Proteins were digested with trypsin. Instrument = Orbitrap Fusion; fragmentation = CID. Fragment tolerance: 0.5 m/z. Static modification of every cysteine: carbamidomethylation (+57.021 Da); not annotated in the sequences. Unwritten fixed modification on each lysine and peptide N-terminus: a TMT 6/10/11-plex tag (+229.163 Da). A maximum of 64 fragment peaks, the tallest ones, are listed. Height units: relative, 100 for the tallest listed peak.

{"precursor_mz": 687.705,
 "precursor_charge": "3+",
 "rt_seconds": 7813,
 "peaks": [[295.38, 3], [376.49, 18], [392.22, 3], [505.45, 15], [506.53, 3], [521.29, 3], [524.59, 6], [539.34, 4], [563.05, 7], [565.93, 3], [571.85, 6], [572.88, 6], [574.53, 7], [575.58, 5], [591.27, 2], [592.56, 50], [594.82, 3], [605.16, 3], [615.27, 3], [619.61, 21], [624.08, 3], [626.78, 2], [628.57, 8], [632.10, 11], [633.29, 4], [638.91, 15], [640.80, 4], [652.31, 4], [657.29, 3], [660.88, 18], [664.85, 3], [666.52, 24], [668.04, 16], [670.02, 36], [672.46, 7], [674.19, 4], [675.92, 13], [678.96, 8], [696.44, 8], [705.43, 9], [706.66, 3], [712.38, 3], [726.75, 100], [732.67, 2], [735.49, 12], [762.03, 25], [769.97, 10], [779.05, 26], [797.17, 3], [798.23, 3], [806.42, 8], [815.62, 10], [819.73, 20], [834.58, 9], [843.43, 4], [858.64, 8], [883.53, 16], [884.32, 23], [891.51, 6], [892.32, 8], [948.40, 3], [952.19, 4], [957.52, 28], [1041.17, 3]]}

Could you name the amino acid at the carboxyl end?
Lysine, i.e. K.

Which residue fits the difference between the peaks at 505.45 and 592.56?
The gap comes to 87.11. The residue that fits is serine (S), residue mass 87.03.

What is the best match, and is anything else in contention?
QYM(ox)FPETLTISEK
P(correct): 0.99

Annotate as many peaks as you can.
376.49 y1; 505.45 y2; 506.53 y2 13C; 574.53 y3-H2O; 592.56 y3; 619.61 b8-H2O^2+; 624.08 y9^2+; 628.57 b8^2+; 670.02 b9-H2O^2+; 678.96 b9^2+; 705.43 y4; 726.75 b10-H2O^2+; 735.49 b10^2+; 762.03 y11-H2O^2+; 779.05 b11^2+; 806.42 y5; 815.62 b4; 834.58 b12-H2O^2+

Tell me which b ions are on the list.
b4, b8, b9, b10 and b11.